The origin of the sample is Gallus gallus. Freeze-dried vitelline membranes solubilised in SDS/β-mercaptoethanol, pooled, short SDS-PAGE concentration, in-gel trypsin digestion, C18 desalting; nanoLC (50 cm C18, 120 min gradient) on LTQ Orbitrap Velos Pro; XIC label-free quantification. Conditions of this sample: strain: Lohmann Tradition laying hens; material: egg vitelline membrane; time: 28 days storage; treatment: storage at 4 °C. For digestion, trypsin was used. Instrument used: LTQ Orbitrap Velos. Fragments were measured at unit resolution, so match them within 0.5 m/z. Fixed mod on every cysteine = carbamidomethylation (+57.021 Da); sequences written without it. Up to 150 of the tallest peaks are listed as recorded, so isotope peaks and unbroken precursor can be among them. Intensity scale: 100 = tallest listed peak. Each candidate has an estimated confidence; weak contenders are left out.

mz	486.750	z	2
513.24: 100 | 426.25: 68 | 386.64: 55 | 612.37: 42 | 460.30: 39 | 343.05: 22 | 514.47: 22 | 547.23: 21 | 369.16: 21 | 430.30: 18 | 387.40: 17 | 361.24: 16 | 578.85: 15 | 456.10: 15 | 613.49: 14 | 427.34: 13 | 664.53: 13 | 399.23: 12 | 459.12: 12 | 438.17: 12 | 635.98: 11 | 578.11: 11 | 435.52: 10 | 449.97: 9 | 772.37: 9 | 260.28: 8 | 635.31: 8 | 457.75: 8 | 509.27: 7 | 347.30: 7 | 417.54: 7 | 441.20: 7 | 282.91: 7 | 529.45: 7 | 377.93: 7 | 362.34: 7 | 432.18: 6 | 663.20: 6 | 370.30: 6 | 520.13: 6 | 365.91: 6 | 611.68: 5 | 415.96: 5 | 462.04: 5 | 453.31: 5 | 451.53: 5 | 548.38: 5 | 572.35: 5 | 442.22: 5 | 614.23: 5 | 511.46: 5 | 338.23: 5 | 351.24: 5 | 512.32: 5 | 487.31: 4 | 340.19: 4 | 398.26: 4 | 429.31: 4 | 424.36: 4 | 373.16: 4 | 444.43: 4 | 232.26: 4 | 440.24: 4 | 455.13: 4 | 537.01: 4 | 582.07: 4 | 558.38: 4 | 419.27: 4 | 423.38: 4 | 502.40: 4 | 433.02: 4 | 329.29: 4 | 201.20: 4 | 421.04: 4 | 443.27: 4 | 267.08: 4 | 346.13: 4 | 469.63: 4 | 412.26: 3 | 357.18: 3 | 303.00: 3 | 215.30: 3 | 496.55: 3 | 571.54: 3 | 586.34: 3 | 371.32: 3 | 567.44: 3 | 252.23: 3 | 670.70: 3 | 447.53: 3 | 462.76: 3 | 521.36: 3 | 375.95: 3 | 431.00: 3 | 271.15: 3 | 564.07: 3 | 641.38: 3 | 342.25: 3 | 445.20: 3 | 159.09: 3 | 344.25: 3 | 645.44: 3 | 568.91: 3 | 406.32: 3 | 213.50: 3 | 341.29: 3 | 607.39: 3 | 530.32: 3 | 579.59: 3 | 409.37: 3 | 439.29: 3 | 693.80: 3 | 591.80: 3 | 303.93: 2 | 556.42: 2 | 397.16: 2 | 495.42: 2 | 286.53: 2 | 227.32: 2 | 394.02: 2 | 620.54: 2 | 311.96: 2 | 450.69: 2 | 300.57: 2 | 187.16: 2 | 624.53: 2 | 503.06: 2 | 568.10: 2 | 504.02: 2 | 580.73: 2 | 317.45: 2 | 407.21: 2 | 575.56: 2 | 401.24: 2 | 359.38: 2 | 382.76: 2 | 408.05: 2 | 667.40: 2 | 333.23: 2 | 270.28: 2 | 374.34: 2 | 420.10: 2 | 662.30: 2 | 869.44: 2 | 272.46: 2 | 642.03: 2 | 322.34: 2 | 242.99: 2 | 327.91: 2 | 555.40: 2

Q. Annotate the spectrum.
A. 201.20 -> b2, 329.29 -> y3, 343.05 -> b3-H2O, 361.24 -> b3, 386.64 -> y7 2+, 426.25 -> y4, 427.34 -> y4 13C, 430.30 -> y8 2+, 460.30 -> b4, 513.24 -> y5, 547.23 -> b5, 548.38 -> b5 13C, 612.37 -> y6, 613.49 -> y6 13C, 772.37 -> y7

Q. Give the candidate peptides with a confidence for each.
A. LSCVSPPGR
Confidence: very high, 99%

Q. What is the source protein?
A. Zona pellucida glycoprotein 1 (ZP1, A0A8V0Z7G6), residues 655 to 663.

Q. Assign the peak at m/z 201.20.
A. The peak at m/z 201.20 is b2: the first 2 residues (LS), charge 1+.

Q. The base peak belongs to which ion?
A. m/z 513.24 represents y5, namely the last 5 residues (SPPGR), charge 1+.